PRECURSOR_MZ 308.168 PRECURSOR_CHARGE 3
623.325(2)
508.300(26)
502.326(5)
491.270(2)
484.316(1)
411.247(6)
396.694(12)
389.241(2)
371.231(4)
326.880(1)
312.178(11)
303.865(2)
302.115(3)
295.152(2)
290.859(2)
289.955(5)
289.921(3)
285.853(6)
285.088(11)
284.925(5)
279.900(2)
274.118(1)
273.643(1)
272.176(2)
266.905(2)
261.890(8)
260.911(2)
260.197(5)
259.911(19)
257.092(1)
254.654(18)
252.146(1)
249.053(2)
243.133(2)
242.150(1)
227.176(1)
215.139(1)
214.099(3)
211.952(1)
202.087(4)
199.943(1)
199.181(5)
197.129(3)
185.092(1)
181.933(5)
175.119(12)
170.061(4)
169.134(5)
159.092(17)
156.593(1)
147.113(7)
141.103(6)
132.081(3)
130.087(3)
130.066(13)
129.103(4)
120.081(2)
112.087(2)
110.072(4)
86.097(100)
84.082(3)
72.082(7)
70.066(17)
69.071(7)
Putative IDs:
- IWDPVHR (confidence 99%)
Formula: C43H63N13O10; Calculated mass: 921.4821 Da; Explained intensity: 60%; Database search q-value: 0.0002; Source protein: Tripeptidyl-peptidase 2 (TPP2, P29144); Protein positions: 137-143
Peak identities: imm P = 70.066 | imm V = 72.082 | imm L/I = 86.097 | imm H = 110.072 | imm R-NH3 = 112.087 | y2(2+) = 156.593 | imm W = 159.092 | internal PV-CO = 169.134 | y1 = 175.119 | internal PV = 197.129 | y4(2+) = 254.654 | a2 = 272.176 | internal WD-CO = 274.118 | y2-NH3 = 295.152 | internal WD = 302.115 | y2 = 312.178 | y6-NH3(2+) = 396.694 | y3 = 411.247 | y4-NH3 = 491.270 | y4 = 508.300 | y5 = 623.325

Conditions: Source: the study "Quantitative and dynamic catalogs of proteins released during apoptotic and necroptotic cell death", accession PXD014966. Taxonomy: Homo sapiens. Conditions of this sample: time: 1 h; method: label-free. Cleaved with trypsin. The spectra were recorded with HCD fragmentation.